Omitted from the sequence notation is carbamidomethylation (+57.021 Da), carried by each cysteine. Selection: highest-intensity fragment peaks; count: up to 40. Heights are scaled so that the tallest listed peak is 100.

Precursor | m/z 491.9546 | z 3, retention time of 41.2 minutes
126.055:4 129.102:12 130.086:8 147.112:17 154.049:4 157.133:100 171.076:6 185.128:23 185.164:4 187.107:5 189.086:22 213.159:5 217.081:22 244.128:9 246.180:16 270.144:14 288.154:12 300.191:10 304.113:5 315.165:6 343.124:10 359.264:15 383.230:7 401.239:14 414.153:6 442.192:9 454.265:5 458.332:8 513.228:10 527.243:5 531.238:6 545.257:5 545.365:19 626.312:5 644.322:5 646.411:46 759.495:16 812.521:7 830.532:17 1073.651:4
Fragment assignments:
147.112 y1 +K
246.180 y2 +V
359.264 y3 +L
458.332 y4 +V
545.365 y5 +S
646.411 y6 +T
759.495 y7 +L
830.532 y8 +A
1073.651 y11 +SGV
185.128 b2 +AI
545.257 b6
644.322 b7 +V
129.102 y1-H2O
130.086 y1-NH3
812.521 y8-H2O
527.243 b6-H2O
626.312 b7-H2O
157.133 a2
171.076 internal TS-H2O
185.164 internal VL-CO
187.107 internal SV
189.086 internal TS
213.159 internal VL
217.081 internal SE
244.128 internal SGV
270.144 internal TSV-H2O
288.154 internal TSV
300.191 internal SVL
304.113 internal SES
315.165 internal SGVA
401.239 internal LTSV
ID: AISESGVALTSVLVK (very strong, 99%)
Modifications: none
Precursor error: -2.1 ppm
Matched intensity: 88%
Observed mass: 1472.842 Da

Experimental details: Source organism: Homo sapiens. Experimental condition: run type: fraction series; strain: MHCC97H; material: cells; health: hepatocellular carcinoma; method: Q Exactive, data-dependent LC-MS/MS. The method of fragmentation was HCD.